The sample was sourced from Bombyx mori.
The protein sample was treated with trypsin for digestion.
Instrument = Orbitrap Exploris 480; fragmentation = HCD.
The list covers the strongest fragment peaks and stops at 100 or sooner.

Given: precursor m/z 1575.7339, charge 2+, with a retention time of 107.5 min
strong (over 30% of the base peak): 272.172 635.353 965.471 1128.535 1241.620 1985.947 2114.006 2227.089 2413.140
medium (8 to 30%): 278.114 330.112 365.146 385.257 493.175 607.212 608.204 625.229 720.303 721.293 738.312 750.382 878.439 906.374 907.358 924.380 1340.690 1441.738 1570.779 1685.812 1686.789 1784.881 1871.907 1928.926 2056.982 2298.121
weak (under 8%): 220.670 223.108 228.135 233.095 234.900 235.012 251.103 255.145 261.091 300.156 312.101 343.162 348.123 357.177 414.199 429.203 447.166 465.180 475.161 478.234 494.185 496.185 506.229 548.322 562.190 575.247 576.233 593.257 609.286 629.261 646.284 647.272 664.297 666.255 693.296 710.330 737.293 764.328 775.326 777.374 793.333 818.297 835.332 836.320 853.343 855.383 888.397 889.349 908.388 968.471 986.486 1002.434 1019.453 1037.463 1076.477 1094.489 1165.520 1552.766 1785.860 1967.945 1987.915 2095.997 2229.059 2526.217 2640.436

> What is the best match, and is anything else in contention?
1. EMSYNIDALGAGGSVDETVIYSQDSYLPR [firm, 99%]

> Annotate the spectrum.
272.172: y2
385.257: y3
548.322: y4
635.353: y5
750.382: y6
878.439: y7
965.471: y8
1128.535: y9
1241.620: y10
1340.690: y11
1441.738: y12
1570.779: y13
1685.812: y14
1784.881: y15
1871.907: y16
1928.926: y17
1985.947: y18
2056.982: y19
2114.006: y20
2227.089: y21
2298.121: y22
2413.140: y23
261.091: b2
348.123: b3
625.229: b5
738.312: b6
853.343: b7
924.380: b8
1037.463: b9
1094.489: b10
1165.520: b11
255.145: y2-NH3
1552.766: y13-H2O
1967.945: y18-H2O
2095.997: y20-H2O
330.112: b3-H2O
493.175: b4-H2O
608.204: b5-NH3
720.303: b6-H2O
721.293: b6-NH3
835.332: b7-H2O
836.320: b7-NH3
906.374: b8-H2O
907.358: b8-NH3
1019.453: b9-H2O
1076.477: b10-H2O
233.095: a2
223.108: internal SY-CO
228.135: internal NI
251.103: internal SY
278.114: internal YN
300.156: internal IDA
343.162: internal NID
357.177: internal DALG
365.146: internal SYN
414.199: internal NIDA
478.234: internal SYNI
496.185: internal MSYN
506.229: internal YNID

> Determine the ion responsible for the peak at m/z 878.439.
You are looking at y7 at m/z 878.439, which corresponds to the last 7 residues (QDSYLPR), charge 1+.

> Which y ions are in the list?
y2, y3, y4, y5, y6, y7, y8, y9, y10, y11, y12, y13, y14, y15, y16, y17, y18, y19, y20, y21, y22 and y23.

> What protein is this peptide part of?
Apolipophorins (A0A8R2AHC4), residues 609 to 637; it is shared, with other genes numbering 2.